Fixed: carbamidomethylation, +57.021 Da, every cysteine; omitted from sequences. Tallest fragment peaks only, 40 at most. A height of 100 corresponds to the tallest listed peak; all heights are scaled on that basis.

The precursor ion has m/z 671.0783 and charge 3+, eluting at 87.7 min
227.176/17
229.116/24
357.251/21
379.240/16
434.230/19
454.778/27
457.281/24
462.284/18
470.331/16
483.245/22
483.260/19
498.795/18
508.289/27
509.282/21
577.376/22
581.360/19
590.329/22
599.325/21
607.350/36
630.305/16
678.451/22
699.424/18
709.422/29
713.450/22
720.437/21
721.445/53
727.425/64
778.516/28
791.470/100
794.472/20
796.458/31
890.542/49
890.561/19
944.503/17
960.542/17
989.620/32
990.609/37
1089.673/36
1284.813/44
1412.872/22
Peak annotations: 508.289 y4 | 607.350 y5 +V | 720.437 y6 +I | 791.470 y7 +A | 890.542 y8 +V | 989.620 y9 +V | 1284.813 y12 +PVV | 1412.872 y13 +Q | 227.176 b2 +IL | 727.425 b7 | 590.329 y5-17 | 581.360 b6-18 | 709.422 b7-18
Candidates:
1) ILSAITQPVVVVAIVGLYR: 0.99
Mods: none
Monoisotopic mass: 2010.2241 Da
Error: -5.5 ppm
Intensity explained: 43%
Cleavages seen: 9 of 18
Order not shown by the fragments: S3-T6, P8-V10, G16-R19

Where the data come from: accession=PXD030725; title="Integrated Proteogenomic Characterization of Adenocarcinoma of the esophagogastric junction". The sample material stems from Homo sapiens. Experimental condition: material: esophagogastric junction tissue. The protease here was trypsin. Instrument | autoflex.